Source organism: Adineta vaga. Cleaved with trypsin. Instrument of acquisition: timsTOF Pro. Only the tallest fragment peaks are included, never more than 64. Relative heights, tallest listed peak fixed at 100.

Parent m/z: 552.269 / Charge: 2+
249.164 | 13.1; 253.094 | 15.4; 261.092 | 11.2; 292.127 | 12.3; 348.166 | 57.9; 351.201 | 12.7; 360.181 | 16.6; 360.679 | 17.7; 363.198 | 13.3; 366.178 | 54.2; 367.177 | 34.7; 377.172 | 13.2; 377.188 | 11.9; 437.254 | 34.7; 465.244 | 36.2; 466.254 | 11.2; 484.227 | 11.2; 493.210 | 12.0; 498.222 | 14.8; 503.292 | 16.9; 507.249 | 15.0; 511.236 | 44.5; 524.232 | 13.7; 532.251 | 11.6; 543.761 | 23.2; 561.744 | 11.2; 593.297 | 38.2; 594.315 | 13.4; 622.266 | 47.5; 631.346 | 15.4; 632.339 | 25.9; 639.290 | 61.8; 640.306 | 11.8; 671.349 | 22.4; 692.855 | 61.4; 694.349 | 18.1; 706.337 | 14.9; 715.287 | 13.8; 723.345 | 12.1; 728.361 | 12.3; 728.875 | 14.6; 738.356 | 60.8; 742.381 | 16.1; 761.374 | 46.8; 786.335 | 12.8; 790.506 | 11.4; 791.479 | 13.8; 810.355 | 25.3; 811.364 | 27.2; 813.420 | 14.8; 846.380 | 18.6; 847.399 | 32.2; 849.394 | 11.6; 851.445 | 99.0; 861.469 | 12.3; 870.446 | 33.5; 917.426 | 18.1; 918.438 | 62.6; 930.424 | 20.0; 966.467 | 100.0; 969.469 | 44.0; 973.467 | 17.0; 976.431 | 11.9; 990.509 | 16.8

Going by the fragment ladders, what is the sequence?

The neutral mass is 1102.523 Da for the 2+ precursor at m/z 552.269.

In the y series, reading runs from the C-terminus and begins at water plus a proton (19.018):
y? 351.201: +332.183 = an unresolved gap
y? 511.236: +160.035 = C(+57.02)
y? 639.290: +128.054 = Q
y? 738.356: +99.066 = V
y? 851.445: +113.089 = L/I
y? 966.467: +115.022 = D
From the end of the y ladder to the whole peptide (MH+): 137.06 = H

b ladder as read from the N-terminus, with a proton (1.007) as the base:
b2 253.094: +252.087 = maybe D + H; order not shown
b3 366.178: +113.084 = L/I
b4 465.244: +99.066 = V
b5 593.297: +128.053 = Q
b7 810.355: +217.058 = maybe C(+57.02) + G; order not shown
MH+ - H2O - last b ion: 275.17 = maybe F + K; order not shown

From b 810.355, y 351.201 and the neutral mass: 57.02 = G

So far the sequence reads HDLVQC(+57.02)G(275.17 Da), with masses in place of the unread parts. L stands for leucine or isoleucine, which have the same mass.

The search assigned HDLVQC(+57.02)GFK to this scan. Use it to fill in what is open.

Gap 275.17 -> FK (275.163)
Whole peptide: calculated 1102.523 Da, measured 1102.523.

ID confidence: 0.99
Identified fragments: b2+ (253.094); b3-H2O+ (348.166); y3+ (351.201); b3+ (366.178); b6++ (377.172); b4+ (465.244); y4+ (511.236); p-NH3++ (543.761); b5+ (593.297); y5-NH3+ (622.266); y5+ (639.290); y6+ (738.356); b7+ (810.355); y7+ (851.445); y8+ (966.467)